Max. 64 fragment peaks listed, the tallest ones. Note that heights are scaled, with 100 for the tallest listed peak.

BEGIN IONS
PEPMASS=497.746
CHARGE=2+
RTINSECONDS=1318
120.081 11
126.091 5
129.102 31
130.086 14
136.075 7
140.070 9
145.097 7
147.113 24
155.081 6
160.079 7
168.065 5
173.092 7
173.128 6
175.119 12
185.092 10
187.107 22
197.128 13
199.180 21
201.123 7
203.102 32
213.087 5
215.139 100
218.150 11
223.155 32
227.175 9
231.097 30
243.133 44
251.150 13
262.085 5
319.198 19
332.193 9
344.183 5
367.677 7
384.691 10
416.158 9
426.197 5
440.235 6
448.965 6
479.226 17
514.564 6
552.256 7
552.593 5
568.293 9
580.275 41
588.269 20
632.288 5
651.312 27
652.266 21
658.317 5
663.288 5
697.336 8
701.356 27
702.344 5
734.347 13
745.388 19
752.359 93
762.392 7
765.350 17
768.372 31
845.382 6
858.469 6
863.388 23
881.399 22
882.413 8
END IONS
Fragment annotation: 129.102 (y1-18), 130.086 (y1-17), 145.097 (int TA-28), 147.113 (y1), 155.081 (int TA-18), 173.092 (int TA), 201.123 (y2-17), 203.102 (int ET-28), 213.087 (int ET-18), 215.139 (a2), 218.150 (y2), 231.097 (int ET), 243.133 (b2), 262.085 (int TC[Carbamidomethyl]), 319.198 (y3), 344.183 (b3), 367.677 (y7-18^2), 479.226 (y4), 580.275 (y5), 651.312 (y6), 734.347 (y7-18), 752.359 (y7), 863.388 (y8-18), 881.399 (y8)
Top hit: LETATC[Carbamidomethyl]TAK (prob. 0.99)
Molecular formula: C40H71N11O16S | Share of listed intensity explained: 57% | Precursor neutral mass: 993.477 Da

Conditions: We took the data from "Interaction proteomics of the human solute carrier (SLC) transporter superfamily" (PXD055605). Taxon: Homo sapiens. Conditions of this sample: strain: HEK 293 Jump In T-REx; material: cells; genotype: overexpression of strep-HA-tagged SLC15A3; treatment: doxycycline induction; dose: 1 µg/mL doxycycline; time: 24 h induction; medium: high-glucose DMEM with 10% FBS; extract: StrepTactin affinity purification. The protease here was trypsin. Recorded with HCD fragmentation (instrument: Q Exactive).